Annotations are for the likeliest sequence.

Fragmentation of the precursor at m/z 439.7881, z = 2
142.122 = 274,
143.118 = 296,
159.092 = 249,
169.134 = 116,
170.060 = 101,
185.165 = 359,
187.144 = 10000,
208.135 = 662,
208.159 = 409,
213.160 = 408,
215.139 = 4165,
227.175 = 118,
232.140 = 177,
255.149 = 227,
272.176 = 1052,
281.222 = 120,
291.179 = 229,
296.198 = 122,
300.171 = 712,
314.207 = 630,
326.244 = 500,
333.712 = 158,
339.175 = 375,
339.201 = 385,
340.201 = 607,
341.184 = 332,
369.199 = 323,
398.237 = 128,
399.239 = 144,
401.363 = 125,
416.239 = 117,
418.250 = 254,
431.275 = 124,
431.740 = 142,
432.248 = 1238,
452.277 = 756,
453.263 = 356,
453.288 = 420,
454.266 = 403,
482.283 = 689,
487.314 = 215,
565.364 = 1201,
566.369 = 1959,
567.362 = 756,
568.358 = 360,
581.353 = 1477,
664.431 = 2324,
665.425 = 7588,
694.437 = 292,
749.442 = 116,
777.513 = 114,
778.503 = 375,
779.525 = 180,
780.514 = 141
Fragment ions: 185.165 = internal LV-CO; 187.144 = a2; 208.159 = y2; 213.160 = internal LV; 215.139 = b2; 227.175 = internal LL; 296.198 = b3-H2O; 314.207 = b3; 326.244 = internal LVL; 339.201 = y3; 431.275 = prec-NH3++; 452.277 = y4; 565.364 = y5; 664.431 = y6; 777.513 = y7
Call: TLVLLMGK[+4.0251] (confident)
Modifications: a SILAC label on K8 | Molecular formula: C40H71[2H]4N9O10S | Precursor mass error: +0.9 ppm | Explained intensity: 48% | Backbone bonds with an ion: 6 of 7 | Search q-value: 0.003 | Taxon: Homo sapiens | Precursor neutral mass: 877.562 Da | Order not shown by the fragments: G7-K8

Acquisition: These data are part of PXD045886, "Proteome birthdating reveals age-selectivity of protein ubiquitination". The sample derives from Homo sapiens. Cell lysis in urea, trypsin or Lys-C digestion (S-Trap), optional Ke-GG antibody enrichment of ubiquitin remnant peptides or high-pH StageTip fractionation; nanoLC C18 120 min gradient on Orbitrap Fusion Lumos, DDA with 500K MS1 for NeuCode quantification. Sample conditions: treatment: vehicle (DMSO). enzyme=trypsin. Spectra were recorded on Orbitrap Fusion Lumos using HCD fragmentation.